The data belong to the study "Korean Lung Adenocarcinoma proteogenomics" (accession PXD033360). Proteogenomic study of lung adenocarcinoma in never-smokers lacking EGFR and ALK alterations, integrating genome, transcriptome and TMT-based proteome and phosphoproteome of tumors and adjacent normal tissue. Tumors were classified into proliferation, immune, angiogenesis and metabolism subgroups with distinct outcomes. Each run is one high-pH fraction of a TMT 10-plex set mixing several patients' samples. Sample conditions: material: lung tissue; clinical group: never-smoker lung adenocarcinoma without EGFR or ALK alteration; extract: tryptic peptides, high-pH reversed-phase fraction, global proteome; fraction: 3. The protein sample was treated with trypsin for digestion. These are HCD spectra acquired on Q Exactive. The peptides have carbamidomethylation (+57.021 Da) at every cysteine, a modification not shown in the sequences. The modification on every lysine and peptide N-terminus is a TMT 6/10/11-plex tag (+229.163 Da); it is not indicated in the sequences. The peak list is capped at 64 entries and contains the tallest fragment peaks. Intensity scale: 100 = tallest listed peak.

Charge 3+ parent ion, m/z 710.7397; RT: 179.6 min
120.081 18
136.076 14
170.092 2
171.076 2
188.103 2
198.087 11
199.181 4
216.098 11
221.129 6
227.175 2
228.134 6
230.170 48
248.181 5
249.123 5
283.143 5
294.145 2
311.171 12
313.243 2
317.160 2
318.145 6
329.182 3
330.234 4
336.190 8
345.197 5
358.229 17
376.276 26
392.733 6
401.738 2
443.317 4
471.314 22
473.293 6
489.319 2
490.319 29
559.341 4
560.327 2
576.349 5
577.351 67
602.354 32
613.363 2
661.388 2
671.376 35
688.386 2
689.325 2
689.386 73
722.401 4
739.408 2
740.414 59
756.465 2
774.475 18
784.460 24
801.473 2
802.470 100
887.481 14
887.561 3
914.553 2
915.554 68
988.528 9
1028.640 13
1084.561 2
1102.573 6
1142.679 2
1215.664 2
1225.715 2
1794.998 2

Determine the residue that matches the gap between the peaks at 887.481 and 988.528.
The gap equals 101.047 and corresponds to threonine (T), which has a residue mass of 101.048.

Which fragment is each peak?
376.276	y1
490.319	y2
577.351	y3
740.414	y4
887.481	y5
988.528	y6
1102.573	y7
1215.664	y8
358.229	b1
471.314	b2
602.354	b3
689.386	b4
802.470	b5
915.554	b6
1028.640	b7
1142.679	b8
473.293	y2-NH3
559.341	y3-H2O
560.327	y3-NH3
722.401	y4-H2O
1084.561	y7-H2O
671.376	b4-H2O
784.460	b5-H2O
1225.715	b9-H2O
330.234	a1
443.317	a2
661.388	a4
774.475	a5
887.561	a6
188.103	int. NT-CO
198.087	int. NT-H2O
199.181	int. LI-CO
216.098	int. NT
221.129	int. TF-CO
227.175	int. LI
228.134	int. IN
249.123	int. TF
311.171	int. INT-H2O
329.182	int. INT
120.081	F immonium
136.076	Y immonium
230.170	cleaved tag

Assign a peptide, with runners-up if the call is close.
QLMSLIINTFYSNK (99%)

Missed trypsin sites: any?
Zero.